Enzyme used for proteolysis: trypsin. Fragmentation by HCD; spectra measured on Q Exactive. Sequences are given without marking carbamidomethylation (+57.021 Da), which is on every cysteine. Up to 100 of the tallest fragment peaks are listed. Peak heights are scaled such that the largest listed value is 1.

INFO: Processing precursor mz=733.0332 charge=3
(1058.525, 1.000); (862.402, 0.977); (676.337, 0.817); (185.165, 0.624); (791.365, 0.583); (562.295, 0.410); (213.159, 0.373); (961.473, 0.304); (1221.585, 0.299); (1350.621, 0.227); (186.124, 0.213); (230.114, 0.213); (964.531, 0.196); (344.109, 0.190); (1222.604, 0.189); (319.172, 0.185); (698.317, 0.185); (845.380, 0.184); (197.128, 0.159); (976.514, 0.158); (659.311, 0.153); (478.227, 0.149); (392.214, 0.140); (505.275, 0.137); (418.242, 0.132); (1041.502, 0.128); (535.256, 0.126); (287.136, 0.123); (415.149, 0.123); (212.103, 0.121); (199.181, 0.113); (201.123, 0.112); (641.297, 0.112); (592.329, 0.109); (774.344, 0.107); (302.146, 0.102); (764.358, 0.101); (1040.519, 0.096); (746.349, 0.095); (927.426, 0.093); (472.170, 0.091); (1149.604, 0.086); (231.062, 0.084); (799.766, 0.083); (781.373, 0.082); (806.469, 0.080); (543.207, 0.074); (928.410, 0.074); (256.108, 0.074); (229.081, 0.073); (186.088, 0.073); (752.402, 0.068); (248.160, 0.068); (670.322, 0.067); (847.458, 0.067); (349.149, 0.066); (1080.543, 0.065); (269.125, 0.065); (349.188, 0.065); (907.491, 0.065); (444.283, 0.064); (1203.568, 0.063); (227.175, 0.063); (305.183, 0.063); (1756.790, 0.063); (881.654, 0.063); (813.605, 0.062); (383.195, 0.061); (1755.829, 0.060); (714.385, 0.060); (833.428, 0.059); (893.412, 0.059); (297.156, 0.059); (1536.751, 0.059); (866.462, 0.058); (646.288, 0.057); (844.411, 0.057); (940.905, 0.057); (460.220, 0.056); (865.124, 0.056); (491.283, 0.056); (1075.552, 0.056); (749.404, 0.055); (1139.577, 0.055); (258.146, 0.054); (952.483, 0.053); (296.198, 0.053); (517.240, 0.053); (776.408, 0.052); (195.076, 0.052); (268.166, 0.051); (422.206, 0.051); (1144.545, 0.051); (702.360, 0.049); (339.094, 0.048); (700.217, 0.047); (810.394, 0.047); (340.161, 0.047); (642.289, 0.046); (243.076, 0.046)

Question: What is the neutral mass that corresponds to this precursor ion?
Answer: Computed: 2196.078 Da. Method: (m/z − 1.00728) × 3.

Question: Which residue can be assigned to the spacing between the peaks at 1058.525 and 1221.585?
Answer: Peak-to-peak difference 163.060; matches tyrosine (Y), residue mass 163.063.

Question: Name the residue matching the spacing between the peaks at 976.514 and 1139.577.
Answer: Measured gap 163.063 versus residue mass 163.063: a match to tyrosine (Y).

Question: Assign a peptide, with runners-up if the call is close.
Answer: IVTQGYGKEYPVADNGSVSGR [99%]

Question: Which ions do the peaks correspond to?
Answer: a2 (185.165), int. QG (186.088), int. GK (186.124), int. PV (197.128), int. VT (201.123), int. TQ-H2O (212.103), b2 (213.159), int. TQ (230.114), int. KE (258.146), int. PVA (268.166), int. TQG-H2O (269.125), int. TQG (287.136), b3-H2O (296.198), y3-NH3 (302.146), y3 (319.172), int. QGY (349.149), int. YGK (349.188), int. PVAD (383.195), y4 (418.242), int. YGKE (478.227), y5 (505.275), y6 (562.295), y7-NH3 (659.311), y7 (676.337), y8-NH3 (774.344), y8 (791.365), y9-NH3 (845.380), y9 (862.402), y10 (961.473), b9 (976.514), y11-H2O (1040.519), y11-NH3 (1041.502), y11 (1058.525), b10 (1139.577), y12-H2O (1203.568), y12 (1221.585), y13 (1350.621), y17 (1755.829)

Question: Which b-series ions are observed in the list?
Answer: b2, b9 and b10.

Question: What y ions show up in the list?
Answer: y3, y4, y5, y6, y7, y8, y9, y10, y11, y12, y13 and y17.

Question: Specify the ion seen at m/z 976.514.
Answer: m/z 976.514: b9, the first 9 residues (IVTQGYGKE), charge 1+.

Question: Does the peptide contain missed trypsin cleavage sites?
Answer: The chain stayed uncut after K8, which makes 1.